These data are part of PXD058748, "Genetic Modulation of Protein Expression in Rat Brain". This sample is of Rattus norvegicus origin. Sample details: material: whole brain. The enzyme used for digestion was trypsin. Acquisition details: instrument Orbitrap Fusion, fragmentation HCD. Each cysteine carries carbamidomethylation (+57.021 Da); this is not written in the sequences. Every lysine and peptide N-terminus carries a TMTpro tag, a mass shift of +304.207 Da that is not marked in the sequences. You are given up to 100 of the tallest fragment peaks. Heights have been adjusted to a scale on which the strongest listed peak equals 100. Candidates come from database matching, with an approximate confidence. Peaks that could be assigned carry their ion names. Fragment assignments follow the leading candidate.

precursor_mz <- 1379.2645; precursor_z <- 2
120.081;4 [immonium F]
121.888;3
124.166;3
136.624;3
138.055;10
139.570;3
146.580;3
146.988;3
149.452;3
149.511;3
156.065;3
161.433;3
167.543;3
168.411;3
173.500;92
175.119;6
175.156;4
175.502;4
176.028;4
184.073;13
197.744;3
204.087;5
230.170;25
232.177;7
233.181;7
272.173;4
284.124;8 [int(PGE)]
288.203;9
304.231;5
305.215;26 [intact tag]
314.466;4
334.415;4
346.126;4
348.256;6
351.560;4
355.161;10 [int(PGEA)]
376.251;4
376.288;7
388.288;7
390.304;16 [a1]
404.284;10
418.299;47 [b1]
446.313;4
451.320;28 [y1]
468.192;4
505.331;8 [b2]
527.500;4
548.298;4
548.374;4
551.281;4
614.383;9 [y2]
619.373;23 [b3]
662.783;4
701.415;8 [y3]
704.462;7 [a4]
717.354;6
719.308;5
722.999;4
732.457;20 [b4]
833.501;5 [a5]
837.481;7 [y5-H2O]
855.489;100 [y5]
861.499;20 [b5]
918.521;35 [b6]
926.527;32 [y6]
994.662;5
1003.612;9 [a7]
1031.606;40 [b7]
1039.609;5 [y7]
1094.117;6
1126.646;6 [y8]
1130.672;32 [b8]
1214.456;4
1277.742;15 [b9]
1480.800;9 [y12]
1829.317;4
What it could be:
1. ISNLEGLVFPGEASLAPGSYK, 99%
Monoisotopic mass: 2756.5246 Da | Precursor error: -3.7 ppm | Share of listed intensity explained: 60% | Bond coverage: 16 of 20